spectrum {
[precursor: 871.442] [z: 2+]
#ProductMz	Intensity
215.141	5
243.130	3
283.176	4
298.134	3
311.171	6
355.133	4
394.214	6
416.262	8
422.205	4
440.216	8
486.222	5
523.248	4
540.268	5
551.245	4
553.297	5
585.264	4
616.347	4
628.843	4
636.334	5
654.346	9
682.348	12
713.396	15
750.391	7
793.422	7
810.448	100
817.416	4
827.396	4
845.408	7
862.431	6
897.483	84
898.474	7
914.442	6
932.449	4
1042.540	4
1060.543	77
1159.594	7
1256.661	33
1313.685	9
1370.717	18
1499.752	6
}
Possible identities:
1. LEEGGPVYSPPAEAAVR [0.99]
Intensity explained: 89%; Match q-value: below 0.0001
What each peak is:
215.141: a2
243.130: b2
311.171: internal GGPV
416.262: y4
440.216: internal PAEAA
486.222: b5
616.347: y6
628.843: y12^2
654.346: a7
682.348: b7
713.396: y7
750.391: y15^2
793.422: y8-17
810.448: y8
817.416: a8
827.396: b8-18
845.408: b8
862.431: prec-18^2
897.483: y9
914.442: b9-18
932.449: b9
1042.540: y10-18
1060.543: y10
1159.594: y11
1256.661: y12
1313.685: y13
1370.717: y14
1499.752: y15

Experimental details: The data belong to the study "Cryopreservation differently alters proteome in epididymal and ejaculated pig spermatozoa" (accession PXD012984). Sample from Sus scrofa domesticus. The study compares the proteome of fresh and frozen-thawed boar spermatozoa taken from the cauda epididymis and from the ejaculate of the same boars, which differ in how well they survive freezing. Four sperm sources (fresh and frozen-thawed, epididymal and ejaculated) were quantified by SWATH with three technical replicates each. Experimental condition: material: spermatozoa. The enzyme used for digestion was trypsin. The instrument used was TripleTOF 5600.